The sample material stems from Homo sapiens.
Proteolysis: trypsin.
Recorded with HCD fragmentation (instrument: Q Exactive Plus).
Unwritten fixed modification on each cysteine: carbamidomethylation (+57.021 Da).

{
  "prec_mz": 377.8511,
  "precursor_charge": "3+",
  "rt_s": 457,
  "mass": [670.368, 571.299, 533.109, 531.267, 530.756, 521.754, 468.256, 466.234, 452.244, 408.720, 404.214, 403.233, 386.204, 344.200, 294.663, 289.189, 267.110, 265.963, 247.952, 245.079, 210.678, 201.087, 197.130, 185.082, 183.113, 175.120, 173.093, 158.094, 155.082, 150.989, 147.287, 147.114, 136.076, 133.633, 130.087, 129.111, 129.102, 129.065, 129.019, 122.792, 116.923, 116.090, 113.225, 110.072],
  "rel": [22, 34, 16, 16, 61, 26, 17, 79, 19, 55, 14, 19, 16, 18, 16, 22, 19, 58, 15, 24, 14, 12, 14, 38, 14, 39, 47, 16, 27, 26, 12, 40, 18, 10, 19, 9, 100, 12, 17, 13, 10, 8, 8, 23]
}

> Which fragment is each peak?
[(175.120, "y1"), (294.663, "y4^2"), (344.200, "y5^2"), (408.720, "y6^2"), (466.234, "y7^2"), (530.756, "y8^2"), (201.087, "b2"), (158.094, "y1-NH3"), (571.299, "y4-NH3"), (670.368, "y5-NH3"), (521.754, "y8-H2O^2"), (173.093, "a2")]

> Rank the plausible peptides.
{"AEDEVQRER": 0.99}

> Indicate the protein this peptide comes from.
Heat shock 70 kDa protein 1A (HSPA1A, P0DMV8), residues 527 to 535.

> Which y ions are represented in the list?
y1, y4, y5, y6, y7 and y8.